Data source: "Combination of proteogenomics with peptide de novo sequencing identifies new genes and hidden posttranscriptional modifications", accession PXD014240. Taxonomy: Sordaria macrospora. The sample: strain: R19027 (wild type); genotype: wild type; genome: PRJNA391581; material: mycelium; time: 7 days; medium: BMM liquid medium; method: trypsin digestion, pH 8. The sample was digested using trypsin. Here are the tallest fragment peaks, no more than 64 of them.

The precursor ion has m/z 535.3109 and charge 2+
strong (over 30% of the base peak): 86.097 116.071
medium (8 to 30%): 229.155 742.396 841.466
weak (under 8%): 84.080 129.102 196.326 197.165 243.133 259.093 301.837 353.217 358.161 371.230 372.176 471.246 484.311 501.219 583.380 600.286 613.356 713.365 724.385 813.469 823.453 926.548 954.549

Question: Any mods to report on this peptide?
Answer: None.

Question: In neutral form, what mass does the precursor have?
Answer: Neutral mass: 1068.607 Da; formula: (m/z − 1.00728) × 2.

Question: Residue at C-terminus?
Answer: P = proline.

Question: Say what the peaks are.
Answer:
- immonium K-NH3, 84.080
- immonium L/I, 86.097
- y1, 116.071
- y2, 229.155
- internal LE, 243.133
- internal EE, 259.093
- b3-H2O, 353.217
- internal EEV, 358.161
- b3, 371.230
- internal ELE, 372.176
- internal LEEV, 471.246
- b4, 484.311
- internal ELEE, 501.219
- b5, 613.356
- b6-H2O, 724.385
- b6, 742.396
- a7, 813.469
- b7-H2O, 823.453
- b7, 841.466
- b8, 954.549

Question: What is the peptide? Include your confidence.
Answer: KLELEEVLP (near certain)

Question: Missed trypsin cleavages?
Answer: The sequence shows 1: after K1.

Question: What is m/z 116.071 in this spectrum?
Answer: The ion observed at m/z 116.071 is y1. It represents the last residue (P), charge 1+.